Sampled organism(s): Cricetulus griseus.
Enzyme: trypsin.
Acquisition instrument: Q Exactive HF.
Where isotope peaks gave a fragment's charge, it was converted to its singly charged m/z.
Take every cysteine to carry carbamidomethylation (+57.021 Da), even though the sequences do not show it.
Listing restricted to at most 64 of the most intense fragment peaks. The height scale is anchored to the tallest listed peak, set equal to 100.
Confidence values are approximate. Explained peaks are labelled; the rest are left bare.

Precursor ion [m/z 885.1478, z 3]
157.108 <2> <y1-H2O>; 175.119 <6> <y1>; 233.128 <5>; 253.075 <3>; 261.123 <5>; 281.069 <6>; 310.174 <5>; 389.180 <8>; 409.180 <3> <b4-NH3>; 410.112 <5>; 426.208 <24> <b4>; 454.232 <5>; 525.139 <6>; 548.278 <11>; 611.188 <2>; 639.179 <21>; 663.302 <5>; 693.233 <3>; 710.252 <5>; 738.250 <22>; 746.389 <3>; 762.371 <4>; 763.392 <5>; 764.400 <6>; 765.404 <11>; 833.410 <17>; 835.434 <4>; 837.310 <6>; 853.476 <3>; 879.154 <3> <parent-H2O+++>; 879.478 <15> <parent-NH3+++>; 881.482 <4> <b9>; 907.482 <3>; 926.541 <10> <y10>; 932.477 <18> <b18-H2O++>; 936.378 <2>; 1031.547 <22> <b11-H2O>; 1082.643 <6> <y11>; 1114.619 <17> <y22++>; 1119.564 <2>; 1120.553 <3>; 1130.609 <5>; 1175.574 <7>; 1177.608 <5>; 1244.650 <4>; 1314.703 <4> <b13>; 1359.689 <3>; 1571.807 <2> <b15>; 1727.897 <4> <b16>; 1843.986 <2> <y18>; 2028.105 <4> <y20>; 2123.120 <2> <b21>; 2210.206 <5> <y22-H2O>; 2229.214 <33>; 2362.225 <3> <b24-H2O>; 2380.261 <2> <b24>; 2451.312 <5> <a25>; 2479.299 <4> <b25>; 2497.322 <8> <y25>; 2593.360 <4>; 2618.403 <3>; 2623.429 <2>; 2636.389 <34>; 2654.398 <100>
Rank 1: RGPDSILAAPAQHQERPGAVAIGSVR 0.90
Precursor mass error: +0.3 ppm
Bond coverage: 11 of 25